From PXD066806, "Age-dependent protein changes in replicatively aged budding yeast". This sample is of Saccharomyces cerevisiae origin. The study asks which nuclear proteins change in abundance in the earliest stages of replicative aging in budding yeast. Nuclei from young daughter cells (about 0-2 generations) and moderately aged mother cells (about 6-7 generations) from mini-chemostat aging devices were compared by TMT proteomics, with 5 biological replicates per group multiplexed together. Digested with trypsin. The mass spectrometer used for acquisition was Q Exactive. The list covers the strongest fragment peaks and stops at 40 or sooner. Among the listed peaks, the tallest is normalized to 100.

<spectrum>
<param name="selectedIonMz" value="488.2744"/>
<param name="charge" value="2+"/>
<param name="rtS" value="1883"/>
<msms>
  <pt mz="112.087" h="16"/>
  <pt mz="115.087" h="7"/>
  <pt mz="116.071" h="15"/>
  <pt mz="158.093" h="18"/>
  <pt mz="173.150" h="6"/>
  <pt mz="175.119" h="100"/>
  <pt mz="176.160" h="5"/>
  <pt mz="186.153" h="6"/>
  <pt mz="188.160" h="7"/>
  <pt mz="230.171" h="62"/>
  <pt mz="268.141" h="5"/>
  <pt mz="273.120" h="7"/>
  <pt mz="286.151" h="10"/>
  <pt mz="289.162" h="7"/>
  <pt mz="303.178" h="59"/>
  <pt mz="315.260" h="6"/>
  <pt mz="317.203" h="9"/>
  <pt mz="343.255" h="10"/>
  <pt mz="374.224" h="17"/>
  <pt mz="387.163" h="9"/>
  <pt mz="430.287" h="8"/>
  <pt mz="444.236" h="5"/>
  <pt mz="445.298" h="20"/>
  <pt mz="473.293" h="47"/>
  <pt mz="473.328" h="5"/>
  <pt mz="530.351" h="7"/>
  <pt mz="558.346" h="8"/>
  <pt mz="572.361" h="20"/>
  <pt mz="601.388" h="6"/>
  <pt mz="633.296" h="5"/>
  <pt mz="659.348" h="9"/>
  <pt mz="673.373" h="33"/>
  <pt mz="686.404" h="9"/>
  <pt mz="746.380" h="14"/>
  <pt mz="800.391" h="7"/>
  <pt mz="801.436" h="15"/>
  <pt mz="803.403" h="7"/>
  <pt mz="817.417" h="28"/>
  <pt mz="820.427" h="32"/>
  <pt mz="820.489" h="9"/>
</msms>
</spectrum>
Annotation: 112.087 = R-NH3 immonium | 158.093 = y1-NH3 | 175.119 = y1 | 230.171 = intact tag | 273.120 = y2-NH3 | 317.203 = b1 | 374.224 = b2 | 387.163 = y3-NH3 | 445.298 = a3 | 473.293 = b3 | 572.361 = b4 | 659.348 = y6 | 686.404 = b5 | 801.436 = b6
Proposed peptides:
* (tmt)-SGVVNDR	99%
Modified residues: a TMT 6/10/11-plex tag on the N-terminus
Chemical formula: C37[13C]4H71N12[15N]O14
Monoisotopic mass: 974.5348 Da
Backbone bonds with an ion: 6 of 6
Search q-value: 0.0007
Observed mass: 974.534 Da
Specificity: one end was not made by the enzyme
Residues the ladder does not order: none